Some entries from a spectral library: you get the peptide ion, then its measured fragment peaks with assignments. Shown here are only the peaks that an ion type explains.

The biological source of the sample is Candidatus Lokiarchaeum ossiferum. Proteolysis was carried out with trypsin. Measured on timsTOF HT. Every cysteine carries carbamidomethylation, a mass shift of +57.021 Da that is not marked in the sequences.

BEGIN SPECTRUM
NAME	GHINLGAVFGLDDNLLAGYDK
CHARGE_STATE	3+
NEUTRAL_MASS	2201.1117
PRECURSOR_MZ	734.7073
#m/e | norm. int. | annotation
228.134 | 10 | IN internal
332.177 | 6 | b7++
381.711 | 6 | b8++
433.206 | 10 | FGLD internal
482.224 | 36 | y4
483.762 | 8 | b10++
540.306 | 8 | b11++
553.261 | 42 | y5
597.807 | 6 | b12++
647.324 | 11 | y12++
663.353 | 62 | b7
666.348 | 23 | y6
720.855 | 26 | y13++
728.710 | 6 | p-H2O+++
762.403 | 10 | y7-NH3
762.428 | 100 | b8
768.904 | 12 | b15++
779.430 | 6 | y7
893.489 | 9 | y8
909.491 | 15 | b9
966.515 | 32 | b10
1008.490 | 14 | y9
1123.523 | 20 | y10
1236.601 | 7 | y11
1293.645 | 7 | y12
END SPECTRUM
Confidence: firm, 99%

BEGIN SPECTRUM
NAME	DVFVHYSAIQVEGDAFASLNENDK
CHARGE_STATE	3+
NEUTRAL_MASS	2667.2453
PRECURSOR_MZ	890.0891
#m/e | norm. int. | annotation
401.165 | 9 | VEGD internal
516.759 | 22 | b9++
580.791 | 36 | b10++
619.268 | 47 | y5
630.322 | 30 | b11++
640.785 | 10 | y12++
685.835 | 8 | b12-H2O++
694.845 | 9 | b12++
732.356 | 63 | y6
780.870 | 9 | b14++
816.391 | 34 | b15++
816.895 | 41 | b15++ M+1
819.386 | 100 | y7
848.395 | 11 | b7
884.420 | 11 | p-NH3+++
919.429 | 35 | b8
925.443 | 16 | b17++
1032.509 | 69 | b9
1037.486 | 55 | y9
1108.526 | 17 | y10
1160.574 | 48 | b10
1223.561 | 9 | y11
1259.650 | 18 | b11
1280.587 | 21 | y12
1409.618 | 9 | y13
END SPECTRUM
Confidence: firm, 99%